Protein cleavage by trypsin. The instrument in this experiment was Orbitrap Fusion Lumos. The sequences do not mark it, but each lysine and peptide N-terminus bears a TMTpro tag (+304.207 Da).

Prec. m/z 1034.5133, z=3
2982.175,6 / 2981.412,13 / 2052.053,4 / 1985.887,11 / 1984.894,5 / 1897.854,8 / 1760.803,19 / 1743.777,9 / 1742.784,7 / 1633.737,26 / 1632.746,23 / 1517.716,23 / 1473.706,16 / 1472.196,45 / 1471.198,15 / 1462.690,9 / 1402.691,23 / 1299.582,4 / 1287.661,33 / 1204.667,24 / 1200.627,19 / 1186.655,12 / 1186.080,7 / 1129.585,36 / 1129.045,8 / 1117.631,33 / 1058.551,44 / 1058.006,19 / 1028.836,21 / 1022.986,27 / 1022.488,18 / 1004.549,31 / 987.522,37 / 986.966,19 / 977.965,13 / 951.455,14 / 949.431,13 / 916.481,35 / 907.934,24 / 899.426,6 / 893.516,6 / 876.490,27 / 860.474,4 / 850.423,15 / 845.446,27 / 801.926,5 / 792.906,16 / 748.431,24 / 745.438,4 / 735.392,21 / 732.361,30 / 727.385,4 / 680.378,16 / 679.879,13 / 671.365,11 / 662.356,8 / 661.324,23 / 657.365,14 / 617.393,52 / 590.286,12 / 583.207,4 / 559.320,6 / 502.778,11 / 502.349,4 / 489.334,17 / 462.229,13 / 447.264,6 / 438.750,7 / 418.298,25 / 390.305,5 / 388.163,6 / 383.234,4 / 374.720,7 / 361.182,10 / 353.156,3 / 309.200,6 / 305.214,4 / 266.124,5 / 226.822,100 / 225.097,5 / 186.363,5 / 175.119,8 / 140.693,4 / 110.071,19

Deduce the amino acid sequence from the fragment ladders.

The precursor, m/z 1034.5133 with charge state 3+, has neutral mass 3100.518 Da.

The y series is read from the C-terminus and starts from water plus a proton (19.018):
y1 175.119: +156.101 = R
y 361.182: +186.063 = perhaps W, or A + D, or E + G (order unknown)
y 462.229: +101.047 = T
y 590.286: +128.057 = Q
y 661.324: +71.038 = A
y 732.361: +71.037 = A
y 845.446: +113.085 = L/I
y 916.481: +71.035 = A
y 987.522: +71.041 = A
y 1058.551: +71.029 = A
y 1129.585: +71.034 = A
y 1200.627: +71.042 = A
y 1287.661: +87.034 = S
y 1402.691: +115.030 = D
y 1517.716: +115.025 = D
y 1632.746: +115.030 = D
y 1760.803: +128.057 = Q
y 1897.854: +137.051 = H
y 1984.894: +87.040 = S
From the last y ion to the whole peptide (MH+): 1116.63 = a stretch that the mass alone does not identify

b series, reading in from the N-terminus, initial value a proton (1.007):
b1 418.298: +417.291 = L/I with the terminal +304.21
b2 489.334: +71.036 = A
b3 617.393: +128.059 = Q
b4 748.431: +131.038 = M
b5 876.490: +128.059 = Q
b6 1004.549: +128.059 = Q
b7 1117.631: +113.082 = L/I
b8 1204.667: +87.036 = S

Sequence with mass gaps: LAQMQQLSHQDDDSAAAAALAAQT[gap 186.063]R. L = Leu or Ile.

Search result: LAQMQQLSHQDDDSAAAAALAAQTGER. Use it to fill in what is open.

186.063 = GE (calculated 186.064)
Its calculated mass is 3100.517 Da, and the precursor gives 3100.518.

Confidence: 99%
Assigned peaks:
110.07: immonium H
175.12: y(1)
225.10: internal SH
266.12: internal HQ
305.21: whole tag
353.16: internal SHQ
361.18: y(3)
388.16: internal QMQ
390.31: a(1)
418.30: b(1)
462.23: y(4)
489.33: b(2)
590.29: y(5)
617.39: b(3)
661.32: y(6)
662.36: b(9)-H2O^2+
671.37: b(9)^2+
732.36: y(7)
735.39: b(10)^2+
748.43: b(4)
792.91: b(11)^2+
845.45: y(8)
850.42: b(12)^2+
876.49: b(5)
899.43: b(13)-NH3^2+
907.93: b(13)^2+
916.48: y(9)
949.43: y(19)^2+
951.46: b(14)^2+
977.97: b(15)-H2O^2+
986.97: b(15)^2+
987.52: y(10)
1004.55: b(6)
1022.49: b(16)^2+
1022.99: b(16)^2+ iso1
1028.84: precursor-NH3^3+
1058.01: b(17)^2+
1058.55: y(11)
1117.63: b(7)
1129.05: b(19)^2+
1129.59: y(12)
1186.66: b(8)-H2O
1200.63: y(13)
1204.67: b(8)
1287.66: y(14)
1402.69: y(15)
1517.72: y(16)
1632.75: y(17)
1633.74: y(17) iso1
1742.78: y(18)-H2O
1743.78: y(18)-NH3
1760.80: y(18)
1897.85: y(19)
1984.89: y(20)